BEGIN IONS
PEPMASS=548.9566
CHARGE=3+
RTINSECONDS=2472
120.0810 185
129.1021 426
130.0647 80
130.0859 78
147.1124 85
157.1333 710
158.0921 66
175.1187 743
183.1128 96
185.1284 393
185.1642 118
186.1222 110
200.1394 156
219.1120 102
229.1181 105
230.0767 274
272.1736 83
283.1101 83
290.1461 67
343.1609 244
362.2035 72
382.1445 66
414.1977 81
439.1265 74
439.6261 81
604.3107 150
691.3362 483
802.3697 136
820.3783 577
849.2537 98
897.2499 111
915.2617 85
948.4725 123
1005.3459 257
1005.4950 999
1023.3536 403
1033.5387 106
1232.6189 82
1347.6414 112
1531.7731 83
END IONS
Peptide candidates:
- IAIDNIGKESSNLDR: 99%
Modifications: none
Share of listed intensity explained: 64%
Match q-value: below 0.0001
Taxon: Priestia megaterium
Stretches of unproven order: N5-I6, S10-L13
Ion assignments:
157.1333: a2
158.0921: y1-17
175.1187: y1
185.1284: b2
186.1222: int. GK
229.1181: int. ID
230.0767: int. DN
290.1461: y2
343.1609: int. IDN
414.1977: int. AIDN
691.3362: y6
802.3697: y7-18
820.3783: y7
948.4725: y8
1005.4950: y9
1232.6189: y11
1347.6414: y12
1531.7731: y14

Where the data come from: The origin of the sample is Priestia megaterium NBRC 15308 = ATCC 14581. Recorded for this sample: strain: NBRC 15308 (ATCC 14581). Peptides were generated by digestion with trypsin. The mass spectrometer was Q Exactive.